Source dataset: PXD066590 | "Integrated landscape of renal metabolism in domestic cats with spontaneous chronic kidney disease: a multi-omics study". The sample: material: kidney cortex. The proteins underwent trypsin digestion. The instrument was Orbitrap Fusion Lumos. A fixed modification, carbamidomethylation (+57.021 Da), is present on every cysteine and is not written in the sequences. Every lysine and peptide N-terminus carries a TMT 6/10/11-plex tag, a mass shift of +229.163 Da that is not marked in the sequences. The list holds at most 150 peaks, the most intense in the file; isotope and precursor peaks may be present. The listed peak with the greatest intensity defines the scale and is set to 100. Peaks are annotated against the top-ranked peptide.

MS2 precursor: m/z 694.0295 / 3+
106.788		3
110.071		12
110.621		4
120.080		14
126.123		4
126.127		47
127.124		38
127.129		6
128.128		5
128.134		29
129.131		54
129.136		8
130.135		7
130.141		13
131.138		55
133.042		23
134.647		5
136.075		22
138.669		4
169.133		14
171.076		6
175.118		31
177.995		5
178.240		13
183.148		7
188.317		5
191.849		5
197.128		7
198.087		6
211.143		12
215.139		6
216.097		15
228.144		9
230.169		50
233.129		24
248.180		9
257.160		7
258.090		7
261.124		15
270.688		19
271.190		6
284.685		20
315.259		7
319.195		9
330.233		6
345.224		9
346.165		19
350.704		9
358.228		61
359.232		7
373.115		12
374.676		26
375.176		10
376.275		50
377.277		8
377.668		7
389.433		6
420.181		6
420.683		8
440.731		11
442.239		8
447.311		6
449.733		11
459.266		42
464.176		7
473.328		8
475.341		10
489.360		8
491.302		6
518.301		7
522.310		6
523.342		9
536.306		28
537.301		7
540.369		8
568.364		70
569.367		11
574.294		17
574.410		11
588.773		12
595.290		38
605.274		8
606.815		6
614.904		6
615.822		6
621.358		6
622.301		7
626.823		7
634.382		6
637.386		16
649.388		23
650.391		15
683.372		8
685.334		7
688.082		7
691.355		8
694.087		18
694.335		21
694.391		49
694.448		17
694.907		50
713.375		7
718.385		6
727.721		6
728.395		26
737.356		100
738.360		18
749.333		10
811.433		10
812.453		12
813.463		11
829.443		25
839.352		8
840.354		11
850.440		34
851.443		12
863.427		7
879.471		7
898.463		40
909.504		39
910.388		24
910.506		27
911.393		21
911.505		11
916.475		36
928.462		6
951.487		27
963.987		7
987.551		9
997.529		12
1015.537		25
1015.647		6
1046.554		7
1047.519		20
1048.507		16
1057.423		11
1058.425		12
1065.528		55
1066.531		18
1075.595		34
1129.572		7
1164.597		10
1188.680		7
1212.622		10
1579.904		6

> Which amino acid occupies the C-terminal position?
R, that is, arginine.

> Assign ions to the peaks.
126.12 reporter ion
126.13 reporter ion
127.12 reporter ion
127.13 reporter ion
128.13 reporter ion
128.13 reporter ion
129.13 reporter ion
129.14 reporter ion
130.14 reporter ion
130.14 reporter ion
131.14 reporter ion
133.04 Imm-C(cam)
136.08 Imm-Y
175.12 y(1)
183.15 internal PL-CO
197.13 internal TI-H2O
198.09 internal NT-H2O
211.14 internal PL
215.14 internal TI
216.10 internal NT
230.17 tag ion
257.16 y(2)-NH3
330.23 a(1)
345.22 y(3)
358.23 b(1)
359.23 b(1) isotope
442.24 y(4)-NH3
459.27 y(4)
464.18 internal YDNA
540.37 a(3)
568.36 b(3)
569.37 b(3) isotope
574.29 y(5)
728.40 b(4)
737.36 y(6)
738.36 y(6) isotope
811.43 b(5)-H2O
829.44 b(5)
850.44 y(7)
851.44 y(7) isotope
898.46 b(6)-H2O
916.48 b(6)
951.49 y(8)
987.55 a(7)
997.53 b(7)-H2O
1015.54 b(7)
1047.52 y(9)-H2O
1048.51 y(9)-NH3
1065.53 y(9)
1066.53 y(9) isotope
1164.60 y(10)
1212.62 b(9)-H2O

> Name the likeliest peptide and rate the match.
- QPLCTSVNTIYDNAVR	very strong, 99%

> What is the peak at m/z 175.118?
m/z 175.118 is assigned as y(1), that is, the last residue (R), charge 1+.

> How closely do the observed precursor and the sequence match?
The theoretical m/z is 694.0280, which gives an error of +2.2 ppm.

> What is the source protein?
Leucine rich repeat containing 59 (LRRC59, A0ABI8ADK7), residues 273 to 288.